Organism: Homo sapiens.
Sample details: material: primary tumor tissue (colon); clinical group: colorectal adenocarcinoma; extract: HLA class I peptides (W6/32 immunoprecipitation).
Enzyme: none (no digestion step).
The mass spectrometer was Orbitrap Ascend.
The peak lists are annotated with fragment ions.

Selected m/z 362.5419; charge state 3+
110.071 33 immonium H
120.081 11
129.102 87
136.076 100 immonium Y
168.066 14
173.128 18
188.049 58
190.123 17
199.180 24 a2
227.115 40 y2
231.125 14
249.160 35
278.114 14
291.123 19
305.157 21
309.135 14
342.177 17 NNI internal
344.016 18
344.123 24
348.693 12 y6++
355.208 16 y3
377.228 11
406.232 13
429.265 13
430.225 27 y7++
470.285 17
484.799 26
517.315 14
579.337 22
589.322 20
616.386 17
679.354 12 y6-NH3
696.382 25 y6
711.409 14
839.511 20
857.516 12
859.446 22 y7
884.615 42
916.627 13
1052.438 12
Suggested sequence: ILYNNIKHA
Probability correct: 99%
Also possible: n/a
PTMs: none; Molecular formula: C50H80N14O13; Monoisotopic mass: 1084.6029 Da; Precursor mass error: +0.9 ppm; Share of listed intensity explained: 34%; Bonds covered: 4 of 8; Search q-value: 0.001; Observed mass: 1084.604 Da; Order not shown by the fragments: N4-I6, H8-A9